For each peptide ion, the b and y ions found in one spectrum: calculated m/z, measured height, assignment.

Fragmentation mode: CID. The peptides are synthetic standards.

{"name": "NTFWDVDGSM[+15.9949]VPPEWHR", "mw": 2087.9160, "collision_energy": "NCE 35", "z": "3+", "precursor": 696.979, "masses": [216.098,312.178,314.154,363.166,411.206,460.741,498.257,534.258,549.246,577.774,606.285,627.300,663.798,664.273,724.353,763.341,770.846,821.405,863.886,878.368,920.474,937.420,957.909,987.944,1022.421,1067.509,1154.541,1169.457,1211.563,1268.525], "heights": [2,1,1,5,14,2,4,2,5,2,9,4,10,14,4,5,34,17,60,4,2,100,2,2,1,1,1,1,1,2], "ann": ["b2","y2","y4^2+","b3","y6^2+","y7^2+","y3","y8^2+","b4","y9^2+","y10^2+","y4","y11^2+","b5","y5","b6","y13^2+","y6","y14^2+","b7","y7","y15^2+","b16^2+","y16^2+","b9","y8","y9","b10","y10","b11"]}

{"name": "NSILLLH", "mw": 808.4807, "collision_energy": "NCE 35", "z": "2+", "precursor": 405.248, "masses": [156.077,202.082,248.168,269.161,304.710,315.166,348.226,382.245,428.250,495.329,541.334,608.413,654.419,695.445], "heights": [4,29,1,10,3,48,7,22,8,100,3,61,2,4], "ann": ["y1","b2","y4^2+","y2","y5^2+","b3","y6^2+","y3","b4","y4","b5","y5","b6","y6"]}

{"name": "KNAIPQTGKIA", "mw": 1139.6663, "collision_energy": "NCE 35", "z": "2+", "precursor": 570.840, "masses": [203.139,243.145,245.155,309.184,314.182,331.234,377.216,388.255,414.253,427.266,489.303,506.793,524.319,526.317,617.362,652.378,714.414,753.425,810.447,827.499,898.536,938.542,1012.579,1051.626], "heights": [3,3,1,1,2,5,2,2,3,11,5,13,2,100,2,3,19,6,10,3,9,8,10,1], "ann": ["y2","b2","y5^2+","y6^2+","b3","y3","b7^2+","y4","y8^2+","b4","y5","y10^2+","b5","b10^2+","y6","b6","y7","b7","b8","y8","y9","b9","y10","b10"]}

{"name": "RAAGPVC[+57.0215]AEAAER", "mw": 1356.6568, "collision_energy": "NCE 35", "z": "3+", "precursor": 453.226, "masses": [150.095,175.119,188.103,227.132,228.146,276.666,288.143,299.183,304.162,323.661,356.204,356.682,375.199,392.200,403.677,456.721,492.240,527.759,530.248,552.325,565.767,575.278,592.280,601.285,646.315,712.356,783.393,806.346,905.415,912.436,1054.510], "heights": [1,10,1,10,3,19,6,2,11,18,8,100,46,54,43,3,96,28,3,32,25,41,36,5,46,15,7,11,1,1,1], "ann": ["b3^2+","y1","y3^2+","b5^2+","b2","b6^2+","y5^2+","b3","y2","y6^2+","b4","b7^2+","y3","b8^2+","y7^2+","b9^2+","b10^2+","b11^2+","y10^2+","b6","y11^2+","y5","b12^2+","y12^2+","y6","b7","b8","y7","y8","b9","b11"]}

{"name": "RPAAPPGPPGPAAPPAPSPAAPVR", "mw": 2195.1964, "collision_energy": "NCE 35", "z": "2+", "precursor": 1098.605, "masses": [325.198,371.240,396.235,442.277,493.288,513.314,565.819,569.312,590.341,601.338,610.367,617.838,647.362,666.365,678.375,697.399,701.883,726.902,744.415,750.410,775.428,794.452,803.939,841.468,842.452,852.465,865.489,877.970,898.489,936.510,962.542,995.542,1011.550,1020.555,1059.595,1066.579,1130.632,1137.616,1201.669,1234.669,1298.722,1331.722,1355.743,1402.759,1452.796,1499.812,1549.849,1586.844,1606.870,1683.897,1703.923,1754.934,1800.976,1825.971,1872.013,1923.024,1943.050], "heights": [2,7,13,6,2,2,1,3,5,1,18,2,16,2,1,2,4,1,2,2,21,26,7,1,2,6,5,7,13,5,10,3,2,12,100,17,19,92,3,6,25,2,15,53,16,2,30,19,22,1,17,9,42,28,14,1,31], "ann": ["b3","y3","b4","y4","b5","y5","y12^2+","b13^2+","b6","y13^2+","y6","b14^2+","b7","b15^2+","y15^2+","y7","b16^2+","y16^2+","b8","b17^2+","y17^2+","y8","y18^2+","b9","b19^2+","y19^2+","y9","b20^2+","b10","y21^2+","y10","b11","b23^2+","y23^2+","y11","b12","y12","b13","y13","b14","y14","b15","y15","b16","y16","b17","y17","b18","y18","b19","y19","b20","y20","b21","y21","b22","y22"]}

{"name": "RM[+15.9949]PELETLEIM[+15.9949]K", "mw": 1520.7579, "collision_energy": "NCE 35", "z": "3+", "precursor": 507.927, "masses": [147.113,201.102,204.120,265.623,268.641,294.148,304.144,322.165,325.183,375.707,386.687,401.197,407.232,437.210,440.228,493.752,530.239,536.275,558.274,561.292,609.818,614.816,643.323,649.359,688.333,750.407,772.366,873.413,879.449,986.498,992.533,1115.540], "heights": [2,2,1,17,1,11,16,18,12,46,76,4,31,44,11,89,41,100,39,1,4,9,40,42,61,61,88,11,10,1,1,1], "ann": ["y1","b3^2+","y3^2+","b4^2+","y4^2+","y2","b2","b5^2+","y5^2+","y6^2+","b6^2+","b3","y3","b7^2+","y7^2+","b8^2+","b4","y4","b9^2+","y9^2+","y10^2+","b10^2+","b5","y5","b11^2+","y6","b6","b7","y7","b8","y8","b9"]}

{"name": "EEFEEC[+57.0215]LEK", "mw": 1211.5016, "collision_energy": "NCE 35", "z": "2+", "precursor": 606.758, "masses": [259.092,275.139,276.155,389.239,404.181,406.161,477.715,535.203,542.237,549.270,664.246,678.313,807.355,824.277,937.361,954.424,1066.403,1083.466], "heights": [11,1,20,14,1,15,61,3,1,63,1,100,44,1,2,34,3,1], "ann": ["b2","y4^2+","y2","y3","y6^2+","b3","y7^2+","b4","y8^2+","y4","b5","y5","y6","b6","b7","y7","b8","y8"]}

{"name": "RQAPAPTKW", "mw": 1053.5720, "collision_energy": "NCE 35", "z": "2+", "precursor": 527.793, "masses": [205.097,227.132,262.651,266.150,285.167,311.177,333.192,350.195,356.204,361.701,385.713,425.748,434.240,449.743,453.257,524.294,531.293,602.330,621.347,699.382,722.394,770.420,850.489,898.478], "heights": [11,1,1,1,4,2,17,1,20,3,1,10,7,2,6,3,1,1,7,7,100,2,47,3], "ann": ["y1","b4^2+","b5^2+","y4^2+","b2","b6^2+","y2","y6^2+","b3","b7^2+","y7^2+","b8^2+","y3","y8^2+","b4","b5","y4","y5","b6","y6","b7","y7","b8","y8"]}

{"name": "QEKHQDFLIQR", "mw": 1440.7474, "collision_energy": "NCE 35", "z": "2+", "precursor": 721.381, "masses": [303.178,326.164,386.203,416.262,457.212,460.253,528.783,529.346,570.296,592.830,634.325,651.321,657.352,676.414,766.348,791.441,919.500,1026.500,1056.558,1184.653,1267.643], "heights": [11,1,3,8,1,4,27,22,5,17,10,2,100,40,9,8,6,5,27,1,2], "ann": ["y2","b5^2+","b3","y3","b7^2+","y7^2+","y8^2+","y4","b9^2+","y9^2+","b10^2+","b5","y10^2+","y5","b6","y6","y7","b8","y8","y9","b10"]}

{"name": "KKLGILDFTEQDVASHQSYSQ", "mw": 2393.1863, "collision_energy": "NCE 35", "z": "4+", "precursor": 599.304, "masses": [214.155,218.495,234.108,256.837,257.197,327.239,339.543,370.281,375.164,384.753,397.172,418.680,425.243,427.303,454.199,458.287,463.586,484.204,496.608,503.733,508.811,520.287,540.387,549.298,561.247,573.332,594.984,612.262,625.276,637.671,653.471,666.681,689.797,694.875,721.036,740.321,744.409,749.321,756.038,768.498,779.927,813.855,823.443,836.353,871.369,891.973,907.390,915.566,927.911,956.002,984.453,999.518,1006.459,1016.614,1069.505,1081.050,1121.486,1124.566,1133.553,1145.656,1249.544,1378.587], "heights": [1,1,10,1,1,1,1,1,1,2,3,1,1,1,2,2,2,1,2,1,2,3,1,1,1,5,1,1,1,8,1,1,1,12,23,2,100,3,7,3,2,1,1,2,1,1,5,1,1,1,1,5,1,1,1,2,1,1,1,1,1,1], "ann": ["b4^2+","b6^3+","y2","b7^3+","b2","b6^2+","b9^3+","b3","y6^2+","b7^2+","y3","y7^2+","b11^3+","b4","y8^2+","b8^2+","b12^3+","y4","b13^3+","y9^2+","b9^2+","b14^3+","b5","b15^3+","y10^2+","b10^2+","b16^3+","y5","y11^2+","b17^3+","b6","b18^3+","y12^2+","b12^2+","b19^3+","y13^2+","b13^2+","y6","y20^3+","b7","b14^2+","y14^2+","b15^2+","y7","y15^2+","b16^2+","y8","b8","y16^2+","b17^2+","y17^2+","b18^2+","y9","b9","y19^2+","b19^2+","y10","b20^2+","y20^2+","b10","y11","y12"]}

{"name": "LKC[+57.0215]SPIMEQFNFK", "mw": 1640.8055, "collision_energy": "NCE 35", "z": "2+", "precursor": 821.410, "masses": [242.186,294.181,350.197,402.217,408.224,472.221,480.238,489.249,528.763,544.267,555.293,577.289,586.302,617.802,620.805,674.823,683.351,699.386,700.820,748.357,764.868,812.394,830.426,943.434,959.469,1056.518,1087.527,1153.571,1234.596,1240.603,1348.639,1400.634,1495.707,1528.729], "heights": [8,7,1,25,9,5,1,17,1,1,16,9,3,1,2,3,23,13,10,9,31,88,6,37,18,6,10,100,9,68,8,90,6,1], "ann": ["b2","y2","b6^2+","b3","y3","y7^2+","b8^2+","b4","y8^2+","b9^2+","y4","y9^2+","b5","b10^2+","y10^2+","b11^2+","y5","b6","y11^2+","b12^2+","y12^2+","y6","b7","y7","b8","y8","b9","y9","b10","y10","b11","y11","b12","y12"]}

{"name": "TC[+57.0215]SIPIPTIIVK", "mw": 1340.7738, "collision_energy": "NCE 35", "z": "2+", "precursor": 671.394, "masses": [246.181,262.086,349.118,359.265,392.271,440.797,462.202,472.349,497.339,559.254,573.397,620.870,769.391,783.534,870.439,880.587,983.523,993.671,1080.703,1096.607,1195.676], "heights": [1,9,5,1,1,1,17,1,1,2,1,1,2,1,1,100,1,5,15,1,1], "ann": ["y2","b2","b3","y3","y7^2+","y8^2+","b4","y4","y9^2+","b5","y5","y11^2+","b7","y7","b8","y8","b9","y9","y10","b10","b11"]}

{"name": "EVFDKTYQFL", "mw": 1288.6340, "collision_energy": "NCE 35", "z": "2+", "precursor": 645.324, "masses": [229.118,279.170,310.158,376.187,400.221,407.229,442.213,491.214,506.243,531.269,579.777,619.309,671.340,720.356,799.435,883.420,914.462,1011.478,1061.530,1158.547,1160.599], "heights": [12,100,1,4,1,18,2,7,9,33,99,18,14,10,17,17,26,91,68,9,1], "ann": ["b2","y2","b5^2+","b3","y6^2+","y3","b7^2+","b4","b8^2+","y8^2+","b9^2+","b5","y5","b6","y6","b7","y7","b8","y8","b9","y9"]}

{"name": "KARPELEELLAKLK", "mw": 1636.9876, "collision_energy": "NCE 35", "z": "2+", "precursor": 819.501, "masses": [260.197,356.240,388.292,412.735,453.293,459.329,472.295,477.256,533.798,572.413,582.336,590.340,593.358,625.859,685.497,689.906,695.420,719.935,746.448,755.454,814.540,824.462,943.582,953.505,1056.666,1066.589,1179.673,1185.709,1250.710,1282.762,1378.805,1438.863,1491.889,1509.900], "heights": [2,5,4,1,1,5,1,3,11,3,7,12,1,14,6,25,3,2,100,17,1,5,1,9,4,11,23,2,31,8,11,1,2,1], "ann": ["y2","b3","y3","b7^2+","b4","y4","y8^2+","b8^2+","b9^2+","y5","b5","b10^2+","y10^2+","b11^2+","y6","b12^2+","b6","y12^2+","b13^2+","y13^2+","y7","b7","y8","b8","y9","b9","b10","y10","b11","y11","b12","y12","b13","y13"]}